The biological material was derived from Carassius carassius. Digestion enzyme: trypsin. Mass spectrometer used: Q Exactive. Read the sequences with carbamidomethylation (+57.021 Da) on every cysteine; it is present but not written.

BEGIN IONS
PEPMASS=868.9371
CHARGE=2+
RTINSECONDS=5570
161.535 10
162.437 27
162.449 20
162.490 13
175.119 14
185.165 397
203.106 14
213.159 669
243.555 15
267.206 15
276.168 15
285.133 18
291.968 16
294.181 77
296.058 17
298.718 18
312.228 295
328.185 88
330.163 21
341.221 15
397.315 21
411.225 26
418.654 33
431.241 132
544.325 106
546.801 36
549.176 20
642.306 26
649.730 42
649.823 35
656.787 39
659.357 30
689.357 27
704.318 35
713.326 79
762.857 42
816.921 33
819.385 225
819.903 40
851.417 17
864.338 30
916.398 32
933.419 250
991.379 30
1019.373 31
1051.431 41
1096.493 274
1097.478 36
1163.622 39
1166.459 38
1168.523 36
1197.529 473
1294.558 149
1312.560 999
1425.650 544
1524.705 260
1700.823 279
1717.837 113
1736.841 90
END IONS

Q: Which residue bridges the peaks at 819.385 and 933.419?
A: The distance between the peaks is 114.034, which fits the residue mass of asparagine (N), 114.043.

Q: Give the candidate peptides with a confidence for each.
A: LVVIDTYNCDLHFK [99%]

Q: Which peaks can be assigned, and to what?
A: 185.165 = a2; 213.159 = b2; 285.133 = internal HF; 294.181 = y2; 312.228 = b3; 328.185 = internal VID; 330.163 = internal IDT; 431.241 = y3; 544.325 = y4; 656.787 = y10 2+; 659.357 = y5; 704.318 = y11-H2O 2+; 713.326 = y11 2+; 762.857 = y12 2+; 819.385 = y6; 916.398 = y7-NH3; 933.419 = y7; 1096.493 = y8; 1197.529 = y9; 1294.558 = y10-H2O; 1312.560 = y10; 1425.650 = y11; 1524.705 = y12